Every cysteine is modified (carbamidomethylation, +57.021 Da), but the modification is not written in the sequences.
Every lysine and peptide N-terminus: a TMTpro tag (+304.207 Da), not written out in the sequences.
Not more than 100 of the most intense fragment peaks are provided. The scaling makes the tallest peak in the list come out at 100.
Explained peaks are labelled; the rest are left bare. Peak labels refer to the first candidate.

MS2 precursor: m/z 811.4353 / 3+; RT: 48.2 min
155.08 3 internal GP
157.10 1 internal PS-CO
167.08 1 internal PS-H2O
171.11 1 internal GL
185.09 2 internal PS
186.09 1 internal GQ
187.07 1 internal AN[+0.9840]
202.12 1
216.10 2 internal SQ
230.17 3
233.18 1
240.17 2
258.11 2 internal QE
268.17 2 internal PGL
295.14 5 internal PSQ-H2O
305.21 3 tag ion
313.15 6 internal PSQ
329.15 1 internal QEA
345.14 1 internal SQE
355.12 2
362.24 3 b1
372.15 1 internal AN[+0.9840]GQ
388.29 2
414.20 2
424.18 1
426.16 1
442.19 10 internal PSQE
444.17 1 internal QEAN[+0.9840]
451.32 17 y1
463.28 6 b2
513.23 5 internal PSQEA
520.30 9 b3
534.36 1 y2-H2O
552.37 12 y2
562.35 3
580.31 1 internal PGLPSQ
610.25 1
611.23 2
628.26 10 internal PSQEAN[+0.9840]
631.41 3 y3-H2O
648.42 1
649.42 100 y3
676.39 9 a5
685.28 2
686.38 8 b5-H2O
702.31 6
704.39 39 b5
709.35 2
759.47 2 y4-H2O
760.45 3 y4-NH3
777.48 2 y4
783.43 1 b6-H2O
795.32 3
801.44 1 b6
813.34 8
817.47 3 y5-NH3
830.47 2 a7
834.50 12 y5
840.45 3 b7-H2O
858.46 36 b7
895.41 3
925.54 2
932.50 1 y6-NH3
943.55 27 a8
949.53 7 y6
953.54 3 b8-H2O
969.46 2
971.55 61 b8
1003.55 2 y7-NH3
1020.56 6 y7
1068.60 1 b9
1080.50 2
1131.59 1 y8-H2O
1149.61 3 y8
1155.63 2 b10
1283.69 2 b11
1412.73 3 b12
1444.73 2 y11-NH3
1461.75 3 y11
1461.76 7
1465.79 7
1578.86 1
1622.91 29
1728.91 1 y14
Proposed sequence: GTGPSPGLPSQEAN[+0.9840]GQPTK
Conf.: 0.99
Modified residues: deamidation on N14; Theoretical neutral mass: 2431.2840 Da; Precursor error: +0.0 ppm; Bonds covered: 17 of 18

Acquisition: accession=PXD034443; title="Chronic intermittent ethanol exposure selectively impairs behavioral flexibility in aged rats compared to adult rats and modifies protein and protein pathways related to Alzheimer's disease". The sample comes from Rattus norvegicus. Conditions of this sample: material: hippocampus; time: young adult (8 weeks old at start); tmt mix: ethanol gavage and water gavage rats; fraction: 20. Digestion of the proteins employed trypsin. Analysis was carried out on Q Exactive HF.